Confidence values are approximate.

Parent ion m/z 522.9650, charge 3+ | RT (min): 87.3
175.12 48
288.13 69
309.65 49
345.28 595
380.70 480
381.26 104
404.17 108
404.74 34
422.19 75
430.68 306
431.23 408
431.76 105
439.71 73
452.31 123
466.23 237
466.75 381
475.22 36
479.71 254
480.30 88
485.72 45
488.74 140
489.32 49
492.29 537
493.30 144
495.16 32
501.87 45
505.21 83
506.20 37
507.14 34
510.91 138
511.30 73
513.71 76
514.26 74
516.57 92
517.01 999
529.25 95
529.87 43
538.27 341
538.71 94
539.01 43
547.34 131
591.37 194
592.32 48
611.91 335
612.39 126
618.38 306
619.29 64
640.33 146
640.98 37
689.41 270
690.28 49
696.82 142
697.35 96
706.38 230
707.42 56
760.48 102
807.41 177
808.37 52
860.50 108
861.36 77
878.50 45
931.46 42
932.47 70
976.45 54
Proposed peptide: [TMTpro]-ELAAATDVFGLR 99%
Formula: C64[13C]7H116N16[15N]2O21; Calculated monoisotopic mass: 1565.8738 Da; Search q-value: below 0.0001; Protein: Glucose-6-phosphate isomerase (pgi, A0A291Q622); Protein's organism: Streptomyces formicae; Measured neutral mass: 1565.873 Da
Matched peaks: {"175.12": "y1", "288.13": "y2", "345.28": "y3", "380.70": "b5 2+", "404.17": "y7 2+", "431.23": "b6 2+", "439.71": "y8 2+", "466.23": "y9-H2O 2+", "488.74": "b7 2+", "492.29": "y4", "493.30": "y4 isotope", "501.87": "y10-H2O 2+", "510.91": "y10 2+", "517.01": "precursor-H2O 3+", "529.25": "b8-H2O 2+ or b2-H2O", "538.27": "b8 2+", "547.34": "b2", "591.37": "y5", "592.32": "y5 isotope", "611.91": "b9 2+", "618.38": "b3", "619.29": "b3 isotope", "640.33": "b10 2+", "689.41": "b4", "690.28": "b4 isotope", "696.82": "b11 2+", "706.38": "y6", "707.42": "y6 isotope", "760.48": "b5", "807.41": "y7", "808.37": "y7 isotope", "860.50": "y8-H2O", "861.36": "y8-H2O isotope", "878.50": "y8", "931.46": "y9-H2O", "932.47": "y9-NH3", "976.45": "b7"}

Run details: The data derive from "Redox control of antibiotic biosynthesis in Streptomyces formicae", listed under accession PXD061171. Species sampled: Streptomyces formicae. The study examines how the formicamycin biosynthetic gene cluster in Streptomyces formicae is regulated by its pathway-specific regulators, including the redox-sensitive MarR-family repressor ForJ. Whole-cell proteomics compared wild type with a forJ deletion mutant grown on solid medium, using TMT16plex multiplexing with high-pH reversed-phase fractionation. The sample: material: whole-cell biomass; medium: SFM agar; time: 5 days growth. The protein sample was treated with trypsin for digestion. Spectra from Orbitrap Eclipse, fragmentation method CID. MS2 resolution: low (0.5 m/z tolerance).